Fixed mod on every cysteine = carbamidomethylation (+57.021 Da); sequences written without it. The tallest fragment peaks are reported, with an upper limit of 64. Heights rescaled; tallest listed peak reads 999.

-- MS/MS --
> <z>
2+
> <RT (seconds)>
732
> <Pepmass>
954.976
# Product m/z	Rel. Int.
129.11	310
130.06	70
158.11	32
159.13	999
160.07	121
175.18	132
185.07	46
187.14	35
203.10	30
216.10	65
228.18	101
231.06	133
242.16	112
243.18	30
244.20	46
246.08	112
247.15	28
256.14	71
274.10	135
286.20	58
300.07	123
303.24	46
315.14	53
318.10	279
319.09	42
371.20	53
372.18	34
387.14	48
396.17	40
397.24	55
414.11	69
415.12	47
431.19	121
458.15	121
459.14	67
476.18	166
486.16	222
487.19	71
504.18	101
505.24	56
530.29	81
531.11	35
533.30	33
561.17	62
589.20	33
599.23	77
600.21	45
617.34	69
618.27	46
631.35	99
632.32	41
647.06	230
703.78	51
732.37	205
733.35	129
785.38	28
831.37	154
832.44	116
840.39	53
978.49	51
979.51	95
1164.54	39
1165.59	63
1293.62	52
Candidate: DDSWLKGEFVTTVQQR
Confidence: near certain, 99%
Molecular formula: C84H129N23O28
Explained intensity: 57%
Observed mass: 1907.937 Da
Stretches of unproven order: G7-E8
Fragment assignments: y(1)-NH3 158.11, imm. W 159.13, y(1) 175.18, a(2) 203.10, b(2) 231.06, y(2)-NH3 286.20, b(3)-H2O 300.07, y(2) 303.24, b(3) 318.10, y(3)-NH3 414.11, y(3) 431.19, a(4) 476.18, b(4)-H2O 486.16, b(4) 504.18, y(4) 530.29, y(4) iso1 531.11, b(5)-H2O 599.23, b(5) 617.34, y(5) 631.35, y(5) iso1 632.32, y(11)^2+ 647.06, y(6) 732.37, b(7)-NH3 785.38, y(7) 831.37, y(8) 978.49, y(10) 1164.54

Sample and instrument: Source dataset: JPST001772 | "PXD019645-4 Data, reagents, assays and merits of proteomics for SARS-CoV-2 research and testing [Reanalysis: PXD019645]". Digested with trypsin. Tandem mass spectra were obtained on Orbitrap Fusion Lumos. MS2 resolution: low (0.5 m/z tolerance).